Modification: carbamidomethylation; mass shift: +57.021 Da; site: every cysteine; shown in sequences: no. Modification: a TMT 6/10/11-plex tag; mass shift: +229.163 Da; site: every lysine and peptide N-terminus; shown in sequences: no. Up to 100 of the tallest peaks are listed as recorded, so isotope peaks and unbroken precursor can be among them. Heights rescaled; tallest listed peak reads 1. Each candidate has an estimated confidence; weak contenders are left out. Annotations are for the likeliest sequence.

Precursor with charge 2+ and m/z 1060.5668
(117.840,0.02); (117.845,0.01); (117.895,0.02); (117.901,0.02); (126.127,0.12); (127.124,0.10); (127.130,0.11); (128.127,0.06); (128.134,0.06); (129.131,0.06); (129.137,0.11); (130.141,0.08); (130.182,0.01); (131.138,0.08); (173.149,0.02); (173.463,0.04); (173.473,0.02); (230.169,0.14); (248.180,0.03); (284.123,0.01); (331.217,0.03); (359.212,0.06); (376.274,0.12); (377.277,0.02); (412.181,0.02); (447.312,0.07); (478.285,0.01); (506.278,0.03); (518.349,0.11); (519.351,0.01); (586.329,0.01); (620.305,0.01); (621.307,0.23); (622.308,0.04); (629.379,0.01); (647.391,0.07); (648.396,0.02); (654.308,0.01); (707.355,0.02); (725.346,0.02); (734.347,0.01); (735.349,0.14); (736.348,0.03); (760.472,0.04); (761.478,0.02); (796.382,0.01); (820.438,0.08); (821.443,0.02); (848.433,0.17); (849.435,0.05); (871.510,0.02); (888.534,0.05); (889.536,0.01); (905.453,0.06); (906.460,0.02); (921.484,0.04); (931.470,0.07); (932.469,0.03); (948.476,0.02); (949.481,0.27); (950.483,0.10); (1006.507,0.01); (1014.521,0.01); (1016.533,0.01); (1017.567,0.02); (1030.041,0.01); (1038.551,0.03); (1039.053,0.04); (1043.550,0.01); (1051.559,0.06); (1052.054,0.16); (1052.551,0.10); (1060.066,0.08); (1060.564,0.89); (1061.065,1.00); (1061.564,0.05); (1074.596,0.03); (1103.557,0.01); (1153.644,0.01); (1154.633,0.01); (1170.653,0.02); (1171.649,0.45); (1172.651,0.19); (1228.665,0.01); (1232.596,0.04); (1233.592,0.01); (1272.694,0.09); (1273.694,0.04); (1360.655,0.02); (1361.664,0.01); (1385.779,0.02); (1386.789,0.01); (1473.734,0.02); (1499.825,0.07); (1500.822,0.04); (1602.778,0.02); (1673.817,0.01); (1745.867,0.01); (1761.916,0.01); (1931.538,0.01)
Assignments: 376.27 [y1] | 447.31 [y2] | 518.35 [y3] | 647.39 [y4] | 760.47 [y5] | 888.53 [y6] | 1017.57 [y7] | 1074.60 [y8] | 1171.65 [y9] | 586.33 [y9++] | 1272.69 [y10] | 1385.78 [y11] | 1499.83 [y12] | 1761.92 [y14] | 359.21 [b1] | 506.28 [b2] | 621.31 [b3] | 735.35 [b4] | 848.43 [b5] | 949.48 [b6] | 1103.56 [b8] | 1232.60 [b9] | 1360.66 [b10] | 1473.73 [b11] | 1602.78 [b12] | 1673.82 [b13] | 629.38 [y4-H2O] | 871.51 [y6-NH3] | 1153.64 [y9-H2O] | 931.47 [b6-H2O] | 331.22 [a1] | 478.29 [a2] | 707.36 [a4] | 820.44 [a5] | 921.48 [a6] | 1051.56 [precursor-H2O++] | 1052.05 [precursor-NH3++] | 1060.56 [precursor++] | 284.12 [int. PGE] | 412.18 [int. PGEQ] | 654.31 [int. PGEQLE] | 230.17 [cleaved tag] | 126.13 [reporter] | 127.12 [reporter] | 127.13 [reporter] | 128.13 [reporter] | 128.13 [reporter] | 129.13 [reporter] | 129.14 [reporter] | 130.14 [reporter] | 131.14 [reporter] | 377.28 [y1 iso1] | 519.35 [y3 iso1] | 622.31 [b3 iso1] | 648.40 [y4 iso1] | 736.35 [b4 iso1] | 761.48 [y5 iso1] | 821.44 [a5 iso1] | 849.44 [b5 iso1] | 889.54 [y6 iso1] | 932.47 [b6-H2O iso1] | 950.48 [b6 iso1] | 1052.55 [precursor-NH3++ iso1] | 1061.07 [precursor++ iso1] | 1061.56 [precursor++ iso2] | 1172.65 [y9 iso1] | 1233.59 [b9 iso1] | 1273.69 [y10 iso1] | 1361.66 [b10 iso1] | 1386.79 [y11 iso1] | 1500.82 [y12 iso1]
Best candidate: EFDNLTPGEQLEAAK, 99%
Modified residues: only the fixed ones | Chemical formula: C88[13C]8H152N20[15N]2O31 | Error: -0.6 ppm | Matched intensity: 91% | Bond coverage: 14 of 14 | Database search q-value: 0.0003 | Protein match: Calcium-transporting ATPase (CTHT_0054200, G0SBN4) | Residues: 646-660 | Species: Chaetomium thermophilum | Order not fixed by the main ion series: none

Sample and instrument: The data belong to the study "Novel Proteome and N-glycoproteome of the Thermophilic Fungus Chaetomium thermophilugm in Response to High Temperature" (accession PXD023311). The sample analysed here came from Thermochaetoides thermophila. Sample details: strain: CGMCC 3.17990; material: mycelium; medium: CCM medium; time: 3 days growth; temperature: 30, 50 and 55 °C mixed in one TMT set; fraction: 6. Cleaved with trypsin. Fragmentation was carried out by HCD, with Q Exactive Plus as the instrument.